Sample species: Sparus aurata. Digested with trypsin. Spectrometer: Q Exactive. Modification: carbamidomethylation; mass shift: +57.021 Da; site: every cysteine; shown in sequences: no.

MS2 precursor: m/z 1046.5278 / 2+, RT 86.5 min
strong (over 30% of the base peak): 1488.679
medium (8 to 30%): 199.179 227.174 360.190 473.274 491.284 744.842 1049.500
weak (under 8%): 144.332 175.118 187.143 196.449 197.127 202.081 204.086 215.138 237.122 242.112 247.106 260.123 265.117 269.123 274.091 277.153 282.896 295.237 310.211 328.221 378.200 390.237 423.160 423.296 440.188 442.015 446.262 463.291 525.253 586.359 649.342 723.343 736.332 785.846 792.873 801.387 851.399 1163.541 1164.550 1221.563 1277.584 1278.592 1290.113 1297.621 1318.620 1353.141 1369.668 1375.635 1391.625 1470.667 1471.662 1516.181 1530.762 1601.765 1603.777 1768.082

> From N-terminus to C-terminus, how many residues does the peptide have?
Residues: 20.

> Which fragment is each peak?
y15 1488.679, b4-18 473.274, y10 1049.500, y15^2+ 744.842, b2 227.174, internal LYT-18 360.190, b4 491.284, a2 199.179, y1 175.118, y15-17 1471.662, y6 723.343, b5-18 586.359, internal LYT 378.200, y13 M+1 1278.592, y8 851.399, internal YT 265.117, internal PNGGN 440.188, y15-18 1470.667, b3 390.237, y13 1277.584, internal YT-18 247.106, y11 M+1 1164.550, internal TI 215.138, a4 463.291, y16 1601.765, y14 1391.625, internal LY 277.153, y16^2+ 801.387, y11 1163.541, y15-17^2+ 736.332, y10^2+ 525.253, internal TI-28 187.143, internal YT-28 237.122, internal PNG 269.123, y16-17^2+ 792.873, internal TI-18 197.127

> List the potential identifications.
ILYTIPNGGNPTGASMTTQR
Confidence in the match: confident